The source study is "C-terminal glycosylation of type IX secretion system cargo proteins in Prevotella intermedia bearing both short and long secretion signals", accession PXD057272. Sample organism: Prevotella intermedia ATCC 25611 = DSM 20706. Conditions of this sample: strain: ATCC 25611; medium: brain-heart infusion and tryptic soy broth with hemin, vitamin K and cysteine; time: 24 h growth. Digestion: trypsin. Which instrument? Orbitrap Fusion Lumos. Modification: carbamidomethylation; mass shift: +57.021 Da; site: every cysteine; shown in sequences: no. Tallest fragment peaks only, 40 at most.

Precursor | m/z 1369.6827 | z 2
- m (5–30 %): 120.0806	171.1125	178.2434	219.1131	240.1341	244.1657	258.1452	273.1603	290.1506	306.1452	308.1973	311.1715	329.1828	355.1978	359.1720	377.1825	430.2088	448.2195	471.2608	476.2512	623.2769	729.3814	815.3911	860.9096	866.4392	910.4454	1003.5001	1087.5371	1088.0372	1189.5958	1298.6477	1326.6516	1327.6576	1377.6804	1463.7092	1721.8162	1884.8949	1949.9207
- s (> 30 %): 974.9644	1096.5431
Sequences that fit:
- AVSAFAPPIYTQDFNLHHQEVEPK (0.99)
Modified residues: none; Calculated mass: 2737.3500 Da; Precursor error: +0.3 ppm; Neutral mass: 2737.351 Da; Order taken from the database: A1-V2, P7-I9, T11-D13, F14-L16, Q19-E22, P23-K24
Identified fragments:
244.1657: y2+
729.3814: y6+
866.4392: y7+
1003.5001: y8+
1377.6804: y11+
1721.8162: y14+
1884.8949: y15+
1096.5431: y18++
171.1125: b2+
258.1452: b3+
329.1828: b4+
476.2512: b5+
355.1978: y3-H2O+
1087.5371: y18-H2O++
1088.0372: y18-NH3++
240.1341: b3-H2O+
311.1715: b4-H2O+
219.1131: int AF
290.1506: int AFA
306.1452: int SAF
308.1973: int PPI
377.1825: int SAFA
471.2608: int PPIY
120.0806: immonium F